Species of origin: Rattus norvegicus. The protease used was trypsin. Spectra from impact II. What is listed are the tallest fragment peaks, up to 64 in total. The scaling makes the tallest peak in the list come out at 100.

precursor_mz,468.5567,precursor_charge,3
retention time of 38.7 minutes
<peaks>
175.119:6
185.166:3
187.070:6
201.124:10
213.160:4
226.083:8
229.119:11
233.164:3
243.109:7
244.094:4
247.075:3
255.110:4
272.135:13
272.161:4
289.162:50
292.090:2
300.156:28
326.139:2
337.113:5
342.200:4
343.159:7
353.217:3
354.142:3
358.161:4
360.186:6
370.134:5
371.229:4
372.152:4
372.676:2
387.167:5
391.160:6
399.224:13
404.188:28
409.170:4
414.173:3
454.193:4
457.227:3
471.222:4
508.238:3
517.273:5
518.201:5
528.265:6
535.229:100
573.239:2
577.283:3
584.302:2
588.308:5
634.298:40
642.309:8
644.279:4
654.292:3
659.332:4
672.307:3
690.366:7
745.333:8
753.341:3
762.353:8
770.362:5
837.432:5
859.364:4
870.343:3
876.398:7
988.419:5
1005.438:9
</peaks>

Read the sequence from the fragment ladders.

From precursor m/z 468.5567 and charge 3+, the neutral mass comes to 1402.648 Da.

Start at 19.018 (water plus a proton) and follow the y series from the C-terminus:
y1 175.119: +156.101 = R
y2 289.162: +114.043 = N
y3 404.188: +115.026 = D
y4 535.229: +131.041 = M
y5 634.298: +99.069 = V
y6 762.353: +128.055 = Q
y7 876.398: +114.045 = N
y8 1005.438: +129.040 = E
From the last y ion to the intact peptide (MH+): 398.22 = a gap (residues unknown)

b ladder (N-terminus first), start = proton (1.007):
b(n) 187.070: +186.063 = possibly W, or A + D, or E + G
b(n) 300.156: +113.086 = L/I
b(n) 399.224: +99.068 = V
b(n) 528.265: +129.041 = E
b(n) 642.309: +114.044 = N
b(n) 770.362: +128.053 = Q

So far the sequence reads (186.063 Da)LVENQVMDNR, with masses in place of the unread parts. I and L are not distinguished.

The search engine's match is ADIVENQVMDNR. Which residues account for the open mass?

186.063 = AD (calculated 186.064)
The whole peptide comes to 1402.651 Da, against 1402.648 measured.

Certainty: 99%
Marked peaks: 175.119 is y1 | 289.162 is y2 | 404.188 is y3 | 535.229 is y4 | 634.298 is y5 | 762.353 is y6 | 876.398 is y7 | 1005.438 is y8 | 187.070 is b2 | 300.156 is b3 | 399.224 is b4 | 528.265 is b5 | 642.309 is b6 | 770.362 is b7 | 272.135 is y2-NH3 | 387.167 is y3-NH3 | 518.201 is y4-NH3 | 745.333 is y6-NH3 | 372.676 is y6-H2O²⁺ | 859.364 is y7-NH3 | 988.419 is y8-NH3 | 753.341 is b7-NH3 | 272.161 is a3 | 371.229 is a4 | 185.166 is internal IV-CO | 201.124 is internal DI-CO | 213.160 is internal IV | 226.083 is internal EN-H2O | 229.119 is internal DI | 243.109 is internal NQ | 244.094 is internal EN | 247.075 is internal MD | 342.200 is internal IVE | 343.159 is internal VEN | 354.142 is internal ENQ-H2O | 372.152 is internal ENQ | 457.227 is internal DIVE | 471.222 is internal VENQ